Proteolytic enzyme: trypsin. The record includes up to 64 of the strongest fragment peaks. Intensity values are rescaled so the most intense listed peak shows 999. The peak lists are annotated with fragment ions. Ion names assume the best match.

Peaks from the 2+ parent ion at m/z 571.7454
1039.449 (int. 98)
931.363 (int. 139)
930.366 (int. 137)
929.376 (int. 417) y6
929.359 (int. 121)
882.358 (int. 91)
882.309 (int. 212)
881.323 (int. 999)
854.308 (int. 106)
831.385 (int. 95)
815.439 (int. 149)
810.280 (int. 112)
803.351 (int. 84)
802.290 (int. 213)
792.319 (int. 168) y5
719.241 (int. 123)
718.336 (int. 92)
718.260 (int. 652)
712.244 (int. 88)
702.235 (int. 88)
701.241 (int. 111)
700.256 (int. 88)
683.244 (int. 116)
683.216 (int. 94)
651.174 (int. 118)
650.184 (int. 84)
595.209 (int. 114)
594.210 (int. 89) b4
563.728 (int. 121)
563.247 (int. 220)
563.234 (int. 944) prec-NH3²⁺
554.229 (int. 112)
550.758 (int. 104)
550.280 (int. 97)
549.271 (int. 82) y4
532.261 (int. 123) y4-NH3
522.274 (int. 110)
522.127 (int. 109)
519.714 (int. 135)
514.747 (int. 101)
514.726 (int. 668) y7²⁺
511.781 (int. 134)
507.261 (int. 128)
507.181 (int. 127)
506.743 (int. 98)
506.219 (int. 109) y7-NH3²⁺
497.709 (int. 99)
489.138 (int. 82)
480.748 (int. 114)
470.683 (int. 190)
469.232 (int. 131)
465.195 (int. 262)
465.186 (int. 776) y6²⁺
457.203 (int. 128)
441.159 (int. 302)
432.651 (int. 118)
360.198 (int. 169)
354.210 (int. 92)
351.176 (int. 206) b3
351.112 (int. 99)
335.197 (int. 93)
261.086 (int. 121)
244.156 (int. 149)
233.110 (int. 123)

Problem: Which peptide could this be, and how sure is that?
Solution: NVHY[Phospho]C[Carbamidomethyl]TLR
Match probability: 0.99